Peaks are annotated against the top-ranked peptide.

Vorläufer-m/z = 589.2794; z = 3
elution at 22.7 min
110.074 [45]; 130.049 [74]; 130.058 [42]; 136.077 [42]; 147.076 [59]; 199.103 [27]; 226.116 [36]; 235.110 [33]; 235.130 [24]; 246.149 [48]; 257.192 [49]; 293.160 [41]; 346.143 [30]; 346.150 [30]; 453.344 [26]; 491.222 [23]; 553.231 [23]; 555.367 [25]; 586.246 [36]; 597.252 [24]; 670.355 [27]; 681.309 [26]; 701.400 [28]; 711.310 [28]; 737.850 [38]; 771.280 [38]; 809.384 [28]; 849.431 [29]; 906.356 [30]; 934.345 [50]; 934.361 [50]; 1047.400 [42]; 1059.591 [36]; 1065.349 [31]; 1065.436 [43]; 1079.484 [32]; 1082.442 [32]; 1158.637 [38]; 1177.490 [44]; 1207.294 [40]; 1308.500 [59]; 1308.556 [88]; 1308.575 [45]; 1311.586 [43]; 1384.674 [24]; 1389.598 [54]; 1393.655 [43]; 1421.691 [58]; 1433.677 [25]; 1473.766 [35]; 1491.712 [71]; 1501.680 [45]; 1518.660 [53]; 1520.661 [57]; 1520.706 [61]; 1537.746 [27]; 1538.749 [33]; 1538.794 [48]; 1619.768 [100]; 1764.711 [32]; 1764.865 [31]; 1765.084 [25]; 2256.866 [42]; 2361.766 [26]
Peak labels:
110.074  imm. H
130.049  y(1)-17
136.077  imm. Y
147.076  y(1)
235.110  b(2)
246.149  y(2)
346.150  b(3)-18
597.252  b(9)^2
701.400  y(6)
711.310  b(11)^2
771.280  b(6)
906.356  a(7)
934.361  b(7)
1047.400  b(8)-18
1065.436  b(8)
1308.500  b(10)
1384.674  y(11)-18
1520.661  b(12)
1619.768  b(13)
Best candidate: HPEEYDYMKDIVVQ 0.99
Modifications: none
Theoretical neutral mass: 1764.8029 Da
Precursor error: +7.6 ppm
Intensity explained: 33%
Protein's organism: Homo sapiens
Measured neutral mass: 1764.816 Da

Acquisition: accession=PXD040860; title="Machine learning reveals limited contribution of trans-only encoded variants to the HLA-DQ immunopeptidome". Biological source: Homo sapiens. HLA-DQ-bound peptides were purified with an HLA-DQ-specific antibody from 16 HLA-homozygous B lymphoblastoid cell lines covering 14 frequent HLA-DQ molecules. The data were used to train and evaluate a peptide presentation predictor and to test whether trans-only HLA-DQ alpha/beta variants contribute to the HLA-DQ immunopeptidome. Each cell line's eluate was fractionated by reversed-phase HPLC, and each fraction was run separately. Conditions of this sample: run type: fraction series; strain: IHW09063; material: HLA-homozygous B lymphoblastoid cells; medium: RPMI with 15% fetal bovine serum and sodium pyruvate; extract: HLA-DQ-bound peptides (SPVL3 antibody affinity eluate); fraction: RP-HPLC fraction 21. The peptides went into the measurement without being digested by a protease. Analysis was carried out on TripleTOF 5600.